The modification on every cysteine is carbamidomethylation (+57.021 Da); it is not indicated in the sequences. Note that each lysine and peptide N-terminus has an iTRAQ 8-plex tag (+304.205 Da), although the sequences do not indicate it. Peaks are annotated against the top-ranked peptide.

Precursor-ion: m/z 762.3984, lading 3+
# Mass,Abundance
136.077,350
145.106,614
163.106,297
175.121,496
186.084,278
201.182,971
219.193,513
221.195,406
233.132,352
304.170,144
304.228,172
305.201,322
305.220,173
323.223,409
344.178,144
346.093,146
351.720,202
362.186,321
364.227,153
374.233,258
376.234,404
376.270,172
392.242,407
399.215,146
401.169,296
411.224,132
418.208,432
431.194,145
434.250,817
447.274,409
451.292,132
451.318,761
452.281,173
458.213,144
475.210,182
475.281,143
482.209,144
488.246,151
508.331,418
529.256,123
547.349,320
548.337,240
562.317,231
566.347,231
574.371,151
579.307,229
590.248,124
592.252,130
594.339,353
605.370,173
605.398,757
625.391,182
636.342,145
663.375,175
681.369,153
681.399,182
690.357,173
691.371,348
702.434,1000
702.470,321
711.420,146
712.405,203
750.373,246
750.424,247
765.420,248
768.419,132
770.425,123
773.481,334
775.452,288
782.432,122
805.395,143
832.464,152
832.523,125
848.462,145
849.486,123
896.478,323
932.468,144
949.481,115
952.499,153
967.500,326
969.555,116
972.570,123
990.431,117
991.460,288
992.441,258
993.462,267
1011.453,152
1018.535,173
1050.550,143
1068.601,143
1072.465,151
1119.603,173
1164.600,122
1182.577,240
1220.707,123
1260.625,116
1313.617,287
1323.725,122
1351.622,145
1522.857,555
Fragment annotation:
351.720 → y4(2+)
451.318 → y1
508.331 → y2
605.398 → y3
663.375 → b4-H2O
681.399 → b4
702.434 → y4
750.424 → b5-H2O
768.419 → b5
773.481 → y5
896.478 → b7
967.500 → b8
972.570 → y7
1050.550 → b9-H2O
1164.600 → b10-H2O
Candidate: AAFSSAGATNMAQAPPGK
P(correct): 99%
Molecular formula: C85[13C]14H161N27[15N]2O30S
Calculated mass: 2284.2095 Da
Precursor mass error: -15.8 ppm
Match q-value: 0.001
Source protein: PB1 domain-containing protein (Ahy_A03g011791, A0A445DRR8)
Position in protein: 349-366
Taxon: Arachis hypogaea
Residues the ladder does not order: A1-S4, A6-G7, T9-M11, A12-Q13

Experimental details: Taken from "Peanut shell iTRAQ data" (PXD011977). The biological material was derived from Arachis hypogaea. The sample: run type: fraction series; material: shell; extract: high-pH reversed-phase peptide fraction; itraq channels: mixed treatment conditions. Peptides were produced with trypsin as the protease. Spectrometer: TripleTOF 5600.